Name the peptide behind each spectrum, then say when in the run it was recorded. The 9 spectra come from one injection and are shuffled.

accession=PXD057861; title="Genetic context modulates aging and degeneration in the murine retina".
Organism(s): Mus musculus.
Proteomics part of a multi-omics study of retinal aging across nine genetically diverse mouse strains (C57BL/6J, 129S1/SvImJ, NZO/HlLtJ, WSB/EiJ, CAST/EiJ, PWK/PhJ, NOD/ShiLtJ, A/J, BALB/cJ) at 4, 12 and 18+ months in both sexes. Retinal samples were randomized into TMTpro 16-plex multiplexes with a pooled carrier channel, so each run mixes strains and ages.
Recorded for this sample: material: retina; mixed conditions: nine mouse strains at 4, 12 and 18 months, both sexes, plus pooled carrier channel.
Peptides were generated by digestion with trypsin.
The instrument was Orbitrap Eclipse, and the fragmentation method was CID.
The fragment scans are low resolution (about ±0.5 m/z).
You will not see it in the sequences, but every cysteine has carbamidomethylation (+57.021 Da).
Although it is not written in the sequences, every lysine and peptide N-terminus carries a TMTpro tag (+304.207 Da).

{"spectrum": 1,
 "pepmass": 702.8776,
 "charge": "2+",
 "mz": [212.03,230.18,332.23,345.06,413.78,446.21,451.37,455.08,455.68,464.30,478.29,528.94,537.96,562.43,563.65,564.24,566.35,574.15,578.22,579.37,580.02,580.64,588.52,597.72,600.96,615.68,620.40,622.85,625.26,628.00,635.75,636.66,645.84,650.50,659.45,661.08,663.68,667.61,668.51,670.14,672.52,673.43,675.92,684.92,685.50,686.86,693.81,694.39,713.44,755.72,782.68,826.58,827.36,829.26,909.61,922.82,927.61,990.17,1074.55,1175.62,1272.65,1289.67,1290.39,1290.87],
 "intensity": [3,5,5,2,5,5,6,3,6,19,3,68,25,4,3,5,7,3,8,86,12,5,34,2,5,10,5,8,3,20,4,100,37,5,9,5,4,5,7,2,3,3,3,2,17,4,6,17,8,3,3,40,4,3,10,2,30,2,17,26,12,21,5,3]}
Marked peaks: 230.18 is y2 +NP | 478.29 is y4 +FT | 579.37 is y5 +T | 566.35 is b3 +GFG | 713.44 is b4 +F | 826.58 is b5 +I | 927.61 is b6 +T | 1074.55 is b7 +F | 1175.62 is b8 +T | 1289.67 is b9 +N | 562.43 is y5-NH3 | 909.61 is b6-H2O | 1272.65 is b9-NH3 | 685.50 is a4
Sequence: GFGFITFTNP
Estimated probability: 99%
tR = 133.2 min

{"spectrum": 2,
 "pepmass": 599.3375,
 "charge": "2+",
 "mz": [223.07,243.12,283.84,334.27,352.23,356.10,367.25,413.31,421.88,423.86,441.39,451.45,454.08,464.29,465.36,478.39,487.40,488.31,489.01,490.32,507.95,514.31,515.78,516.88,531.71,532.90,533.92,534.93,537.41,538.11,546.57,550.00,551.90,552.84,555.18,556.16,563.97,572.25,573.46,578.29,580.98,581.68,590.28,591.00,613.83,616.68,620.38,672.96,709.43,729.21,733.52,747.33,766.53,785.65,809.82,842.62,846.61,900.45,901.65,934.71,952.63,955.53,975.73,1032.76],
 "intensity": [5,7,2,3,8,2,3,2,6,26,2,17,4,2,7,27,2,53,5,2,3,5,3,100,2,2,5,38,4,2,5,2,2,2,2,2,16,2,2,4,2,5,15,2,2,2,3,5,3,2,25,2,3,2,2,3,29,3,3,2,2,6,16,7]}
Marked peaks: 223.07 is y2 +GF | 352.23 is y3 +E | 465.36 is y4 +L | 578.29 is y5 +L | 620.38 is b3 +SDL | 733.52 is b4 +L | 846.61 is b5 +L | 975.73 is b6 +E | 1032.76 is b7 +G | 334.27 is y3-H2O | 590.28 is precursor-H2O²⁺
Sequence: SDLLLEGF
Estimated probability: 99%
tR = 128.0 min

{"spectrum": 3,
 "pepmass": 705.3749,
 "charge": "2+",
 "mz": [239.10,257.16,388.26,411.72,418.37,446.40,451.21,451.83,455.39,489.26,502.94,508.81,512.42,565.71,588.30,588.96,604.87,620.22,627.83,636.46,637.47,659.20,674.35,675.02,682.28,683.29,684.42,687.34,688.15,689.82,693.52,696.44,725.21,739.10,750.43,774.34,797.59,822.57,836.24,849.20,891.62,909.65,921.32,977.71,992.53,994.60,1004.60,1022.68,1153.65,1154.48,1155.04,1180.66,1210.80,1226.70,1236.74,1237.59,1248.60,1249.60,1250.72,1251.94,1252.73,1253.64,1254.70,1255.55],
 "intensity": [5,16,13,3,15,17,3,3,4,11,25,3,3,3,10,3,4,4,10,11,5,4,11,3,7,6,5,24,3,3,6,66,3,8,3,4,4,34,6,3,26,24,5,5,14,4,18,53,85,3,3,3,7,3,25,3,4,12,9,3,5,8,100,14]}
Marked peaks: 257.16 is y2 +TH | 388.26 is y3 +M | 588.30 is y5 +SL | 774.34 is y7 +GE | 992.53 is y9 +AF | 418.37 is b1 +L | 489.26 is b2 +A | 636.46 is b3 +F | 693.52 is b4 +G | 822.57 is b5 +E | 909.65 is b6 +S | 1022.68 is b7 +L | 1153.65 is b8 +M | 1254.70 is b9 +T | 239.10 is y2-H2O | 891.62 is b6-H2O | 1004.60 is b7-H2O | 1236.74 is b9-H2O | 1226.70 is a9 | 696.44 is precursor-H2O²⁺ | 637.47 is b3 13C | 1154.48 is b8 13C | 1237.59 is b9-H2O 13C | 1255.55 is b9 13C
Sequence: LAFGESLMTH
Estimated probability: 99%
tR = 96.9 min

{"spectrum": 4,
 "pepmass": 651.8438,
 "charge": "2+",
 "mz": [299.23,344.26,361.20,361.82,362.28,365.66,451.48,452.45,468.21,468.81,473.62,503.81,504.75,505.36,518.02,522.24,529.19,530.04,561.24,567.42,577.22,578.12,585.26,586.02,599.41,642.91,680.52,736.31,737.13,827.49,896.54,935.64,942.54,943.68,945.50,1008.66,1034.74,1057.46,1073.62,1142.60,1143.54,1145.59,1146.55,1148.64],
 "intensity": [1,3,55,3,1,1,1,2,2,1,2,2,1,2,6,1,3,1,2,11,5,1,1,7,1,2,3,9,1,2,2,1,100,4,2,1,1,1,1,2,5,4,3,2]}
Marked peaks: 361.20 is y2 +WR | 736.31 is y5 +IFD | 567.42 is b2 +FD | 680.52 is b3 +I | 942.54 is b5 +FD | 344.26 is y2-NH3 | 642.91 is precursor-H2O²⁺ | 737.13 is y5 13C | 943.68 is b5 13C
Sequence: FDIFDWR
Estimated probability: 90%
tR = 123.7 min

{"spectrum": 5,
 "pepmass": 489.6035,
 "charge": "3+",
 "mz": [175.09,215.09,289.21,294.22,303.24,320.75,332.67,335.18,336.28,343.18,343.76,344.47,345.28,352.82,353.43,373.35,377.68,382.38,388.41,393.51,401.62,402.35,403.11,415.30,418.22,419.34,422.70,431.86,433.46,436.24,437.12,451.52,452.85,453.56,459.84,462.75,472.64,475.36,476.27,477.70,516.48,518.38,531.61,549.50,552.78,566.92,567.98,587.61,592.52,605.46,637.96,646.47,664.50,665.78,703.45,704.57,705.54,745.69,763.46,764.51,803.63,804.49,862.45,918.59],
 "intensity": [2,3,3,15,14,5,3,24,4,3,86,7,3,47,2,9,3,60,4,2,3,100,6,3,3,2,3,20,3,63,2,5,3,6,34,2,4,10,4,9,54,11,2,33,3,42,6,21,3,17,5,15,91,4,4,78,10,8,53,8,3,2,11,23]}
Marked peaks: 175.09 is y1 +R | 335.18 is y2 +C | 436.24 is y3 +T | 549.50 is y4 +L | 664.50 is y5 +D | 332.67 is y5²⁺ | 763.46 is y6 +V | 382.38 is y6²⁺ | 862.45 is y7 +V | 431.86 is y7²⁺ | 475.36 is y8²⁺ +S | 518.38 is b2 +NV | 605.46 is b3 +S | 303.24 is b3²⁺ | 704.57 is b4 +V | 352.82 is b4²⁺ | 803.63 is b5 +V | 402.35 is b5²⁺ | 918.59 is b6 +D | 459.84 is b6²⁺ | 516.48 is b7²⁺ +L | 566.92 is b8²⁺ +T | 418.22 is y3-H2O | 373.35 is y6-H2O²⁺ | 437.12 is y3 13C | 705.54 is b4 13C | 764.51 is y6 13C
Sequence: NVSVVDLTCR
Estimated probability: 99%
tR = 70.9 min

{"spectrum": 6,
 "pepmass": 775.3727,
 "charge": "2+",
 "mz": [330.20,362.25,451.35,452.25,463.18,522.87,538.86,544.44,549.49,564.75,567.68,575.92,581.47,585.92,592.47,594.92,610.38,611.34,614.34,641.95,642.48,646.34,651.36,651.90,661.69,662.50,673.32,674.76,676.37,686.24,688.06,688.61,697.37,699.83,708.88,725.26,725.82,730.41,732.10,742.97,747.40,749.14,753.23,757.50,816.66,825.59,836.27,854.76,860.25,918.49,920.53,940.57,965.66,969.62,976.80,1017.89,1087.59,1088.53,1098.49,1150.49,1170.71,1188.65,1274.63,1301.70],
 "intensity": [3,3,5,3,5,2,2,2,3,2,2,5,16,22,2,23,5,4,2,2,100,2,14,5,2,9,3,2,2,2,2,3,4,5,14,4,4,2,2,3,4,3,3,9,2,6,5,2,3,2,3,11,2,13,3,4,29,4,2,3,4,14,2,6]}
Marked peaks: 362.25 is y3 +LDD | 463.18 is y4 +T | 610.38 is y5 +F | 725.26 is y6 +D | 969.62 is y8 +PF | 1098.49 is y9 +E | 581.47 is b2 +FE | 825.59 is b4 +PF | 940.57 is b5 +D | 1087.59 is b6 +F | 1188.65 is b7 +T | 1301.70 is b8 +L | 592.47 is y5-H2O | 1170.71 is b7-H2O | 1088.53 is b6 13C
Sequence: FEPFDFTLDD
Estimated probability: 99%
tR = 145.5 min

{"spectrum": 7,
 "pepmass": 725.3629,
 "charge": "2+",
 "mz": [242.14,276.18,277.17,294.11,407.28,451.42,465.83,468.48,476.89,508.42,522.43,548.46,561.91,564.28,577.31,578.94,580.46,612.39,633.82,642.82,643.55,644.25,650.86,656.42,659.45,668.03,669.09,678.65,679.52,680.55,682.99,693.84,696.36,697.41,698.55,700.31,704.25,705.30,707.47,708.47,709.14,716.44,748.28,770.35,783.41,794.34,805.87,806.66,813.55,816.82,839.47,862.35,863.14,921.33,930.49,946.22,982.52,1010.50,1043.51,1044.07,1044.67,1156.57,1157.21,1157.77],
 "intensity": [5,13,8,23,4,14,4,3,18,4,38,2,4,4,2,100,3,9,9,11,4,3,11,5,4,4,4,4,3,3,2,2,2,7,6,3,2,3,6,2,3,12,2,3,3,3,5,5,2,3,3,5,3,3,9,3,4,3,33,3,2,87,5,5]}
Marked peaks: 294.11 is y2 +QF | 407.28 is y3 +I | 794.34 is y6 +NCL | 982.52 is y8 +GM | 656.42 is b3 +YGM | 770.35 is b4 +N | 930.49 is b5 +C | 1043.51 is b6 +L | 1156.57 is b7 +I | 276.18 is y2-H2O | 716.44 is precursor-H2O²⁺
Sequence: YGMNCLIQF
Estimated probability: 99%
tR = 124.9 min

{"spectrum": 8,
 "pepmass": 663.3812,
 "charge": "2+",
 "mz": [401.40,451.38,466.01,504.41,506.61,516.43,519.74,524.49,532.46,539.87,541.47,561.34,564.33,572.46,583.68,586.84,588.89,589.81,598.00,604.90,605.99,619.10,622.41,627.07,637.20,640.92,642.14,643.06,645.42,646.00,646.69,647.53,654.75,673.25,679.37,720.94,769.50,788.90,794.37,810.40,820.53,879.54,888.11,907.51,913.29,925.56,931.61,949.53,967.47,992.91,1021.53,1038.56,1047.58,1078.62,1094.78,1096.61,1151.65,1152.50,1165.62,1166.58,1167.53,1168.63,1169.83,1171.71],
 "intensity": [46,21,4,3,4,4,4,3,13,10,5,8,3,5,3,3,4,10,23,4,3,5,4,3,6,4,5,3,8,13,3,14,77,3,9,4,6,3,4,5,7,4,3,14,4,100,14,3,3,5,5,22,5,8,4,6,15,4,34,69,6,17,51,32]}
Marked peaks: 401.40 is y3 +LLR | 516.43 is y4 +D | 647.53 is y5 +M | 794.37 is y6 +F | 907.51 is y7 +L | 532.46 is b2 +NL | 679.37 is b3 +F | 810.40 is b4 +M | 925.56 is b5 +D | 1038.56 is b6 +L | 1151.65 is b7 +L | 1021.53 is b6-NH3 | 504.41 is a2 | 654.75 is precursor-H2O²⁺ | 1152.50 is b7 13C
Sequence: NLFMDLLR
Estimated probability: 99%
tR = 121.0 min

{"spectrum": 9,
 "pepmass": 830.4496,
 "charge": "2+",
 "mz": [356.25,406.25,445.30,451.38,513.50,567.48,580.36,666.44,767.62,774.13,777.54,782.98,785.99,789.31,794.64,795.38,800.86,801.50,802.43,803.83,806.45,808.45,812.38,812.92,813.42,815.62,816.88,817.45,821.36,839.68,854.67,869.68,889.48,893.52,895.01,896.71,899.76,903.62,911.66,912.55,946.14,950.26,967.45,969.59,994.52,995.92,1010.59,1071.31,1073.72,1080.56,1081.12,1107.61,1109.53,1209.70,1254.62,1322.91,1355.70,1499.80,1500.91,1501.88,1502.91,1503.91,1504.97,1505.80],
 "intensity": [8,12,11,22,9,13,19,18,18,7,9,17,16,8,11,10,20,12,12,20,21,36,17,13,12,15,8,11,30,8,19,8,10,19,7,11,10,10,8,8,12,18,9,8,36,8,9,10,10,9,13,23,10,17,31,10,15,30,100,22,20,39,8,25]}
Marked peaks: 451.38 is y3 +LYR | 580.36 is y4 +E | 806.45 is y6 +PE | 893.52 is y7 +S | 994.52 is y8 +T | 1107.61 is y9 +L | 1254.62 is y10 +F | 406.25 is b1 +T | 666.44 is b3 +FL | 767.62 is b4 +T | 854.67 is b5 +S | 1080.56 is b7 +PE | 1209.70 is b8 +E | 1322.91 is b9 +L | 789.31 is y6-NH3 | 821.36 is precursor-H2O²⁺
Sequence: TFLTSPEELYR
Estimated probability: 99%
tR = 92.6 min